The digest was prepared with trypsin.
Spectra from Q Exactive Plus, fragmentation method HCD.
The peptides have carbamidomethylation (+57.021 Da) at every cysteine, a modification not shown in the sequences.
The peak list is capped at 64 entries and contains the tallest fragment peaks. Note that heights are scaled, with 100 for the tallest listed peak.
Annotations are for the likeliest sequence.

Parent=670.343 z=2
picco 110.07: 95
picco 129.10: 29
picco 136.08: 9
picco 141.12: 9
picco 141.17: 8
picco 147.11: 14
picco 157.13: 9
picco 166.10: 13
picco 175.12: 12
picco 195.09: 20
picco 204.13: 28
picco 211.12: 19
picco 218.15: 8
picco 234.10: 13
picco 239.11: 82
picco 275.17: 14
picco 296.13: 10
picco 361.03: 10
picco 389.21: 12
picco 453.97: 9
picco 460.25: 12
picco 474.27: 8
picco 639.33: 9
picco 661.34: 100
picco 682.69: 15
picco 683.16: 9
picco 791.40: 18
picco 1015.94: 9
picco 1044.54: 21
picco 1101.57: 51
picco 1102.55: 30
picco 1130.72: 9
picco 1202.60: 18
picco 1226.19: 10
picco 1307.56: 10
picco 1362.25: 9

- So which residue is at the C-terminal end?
  That is lysine (K).

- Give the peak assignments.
  661.34 -> parent-H2O^2 | 110.07 -> H immonium | 239.11 -> b2 | 1101.57 -> y12 | 129.10 -> y1-H2O | 204.13 -> y2 | 1044.54 -> y11 | 211.12 -> a2 | 1202.60 -> y13 | 791.40 -> y8 | 275.17 -> y3 | 147.11 -> y1 | 389.21 -> y4 | 460.25 -> y5 | 296.13 -> b3

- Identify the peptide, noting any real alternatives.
  HTGPGVLSMANAGK, 99%

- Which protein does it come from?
  Peptidyl-prolyl cis-trans isomerase (AXG93_3932s1030, A0A176VHH1), residues 102 to 115.

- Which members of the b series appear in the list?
  b2 and b3.

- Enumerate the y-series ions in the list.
  y1, y2, y3, y4, y5, y8, y11, y12 and y13.